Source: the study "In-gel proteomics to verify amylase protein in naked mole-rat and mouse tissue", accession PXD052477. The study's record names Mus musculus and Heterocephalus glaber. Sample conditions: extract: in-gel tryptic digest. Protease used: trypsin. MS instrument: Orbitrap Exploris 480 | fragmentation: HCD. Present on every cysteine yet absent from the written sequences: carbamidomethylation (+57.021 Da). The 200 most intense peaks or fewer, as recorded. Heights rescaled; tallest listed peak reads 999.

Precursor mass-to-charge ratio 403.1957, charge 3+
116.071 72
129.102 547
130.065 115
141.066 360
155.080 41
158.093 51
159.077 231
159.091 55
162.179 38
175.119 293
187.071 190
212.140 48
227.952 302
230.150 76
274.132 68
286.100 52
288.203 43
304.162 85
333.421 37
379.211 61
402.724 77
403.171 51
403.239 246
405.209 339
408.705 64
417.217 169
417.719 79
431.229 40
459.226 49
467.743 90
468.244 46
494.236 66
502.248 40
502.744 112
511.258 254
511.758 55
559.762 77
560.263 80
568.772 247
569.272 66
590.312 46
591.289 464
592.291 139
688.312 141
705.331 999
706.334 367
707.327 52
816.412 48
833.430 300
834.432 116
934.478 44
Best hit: ADSTKNWTER 99%
Modifications: none
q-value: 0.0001
Measured neutral mass: 1206.565 Da
Annotation:
  175.119 y1 +R
  304.162 y2 +E
  405.209 y3 +T
  591.289 y4 +W
  705.331 y5 +N
  833.430 y6 +K
  417.217 y6^2
  934.478 y7 +T
  467.743 y7^2
  511.258 y8^2 +S
  568.772 y9^2 +D
  187.071 b2 +AD
  158.093 y1-NH3
  688.312 y5-NH3
  408.705 y6-NH3^2
  459.226 y7-NH3^2
  502.248 y8-H2O^2
  502.744 y8-NH3^2
  559.762 y9-H2O^2
  560.263 y9-NH3^2
  159.077 a2
  212.140 int. TK-H2O
  230.150 int. TK
  431.229 int. STKN
  159.091 Imm-W
  417.719 y6^2 iso1
  468.244 y7^2 iso1
  511.758 y8^2 iso1
  569.272 y9^2 iso1
  592.291 y4 iso1
  706.334 y5 iso1
  834.432 y6 iso1